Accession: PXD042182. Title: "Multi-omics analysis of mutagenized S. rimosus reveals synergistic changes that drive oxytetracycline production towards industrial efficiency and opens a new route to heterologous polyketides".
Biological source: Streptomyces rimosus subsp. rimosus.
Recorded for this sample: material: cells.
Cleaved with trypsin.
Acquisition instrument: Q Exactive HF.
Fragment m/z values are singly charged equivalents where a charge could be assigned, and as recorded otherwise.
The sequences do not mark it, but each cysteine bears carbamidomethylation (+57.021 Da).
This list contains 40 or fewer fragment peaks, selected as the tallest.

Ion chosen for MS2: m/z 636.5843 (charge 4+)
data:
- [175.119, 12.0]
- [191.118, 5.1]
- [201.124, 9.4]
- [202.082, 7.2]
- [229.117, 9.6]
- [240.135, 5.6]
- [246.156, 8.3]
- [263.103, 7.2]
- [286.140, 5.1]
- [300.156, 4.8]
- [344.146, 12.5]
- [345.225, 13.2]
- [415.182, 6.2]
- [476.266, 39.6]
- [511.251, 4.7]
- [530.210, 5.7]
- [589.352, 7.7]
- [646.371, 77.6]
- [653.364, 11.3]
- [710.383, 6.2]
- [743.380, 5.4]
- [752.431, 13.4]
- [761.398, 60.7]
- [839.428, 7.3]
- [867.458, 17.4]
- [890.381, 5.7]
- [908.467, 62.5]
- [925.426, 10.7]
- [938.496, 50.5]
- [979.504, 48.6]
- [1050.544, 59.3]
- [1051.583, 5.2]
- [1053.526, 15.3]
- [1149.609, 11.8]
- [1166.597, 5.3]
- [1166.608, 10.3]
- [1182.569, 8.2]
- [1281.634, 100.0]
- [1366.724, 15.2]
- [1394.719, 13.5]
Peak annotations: 175.119 -> y1; 201.124 -> a2; 229.117 -> b2; 246.156 -> y2; 263.103 -> int. FD; 286.140 -> int. AVD; 300.156 -> int. DAI; 344.146 -> int. IDD; 345.225 -> y3; 415.182 -> int. DAID; 476.266 -> y4; 511.251 -> int. PQAVD; 589.352 -> y5; 646.371 -> y6; 653.364 -> b6; 752.431 -> b7; 761.398 -> y7; 867.458 -> b8; 908.467 -> y8; 938.496 -> b9; 979.504 -> y9; 1050.544 -> y10; 1051.583 -> b10; 1149.609 -> y11; 1166.608 -> b11; 1281.634 -> b12; 1366.724 -> a13; 1394.719 -> b13
Sequence: VEKPQAVDAIDDIVAAFDGIMVAR [99%]
Formula: C112H183N29O36S; Calculated monoisotopic mass: 2542.3101 Da; Matched intensity: 89%; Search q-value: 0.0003; Precursor neutral mass: 2542.308 Da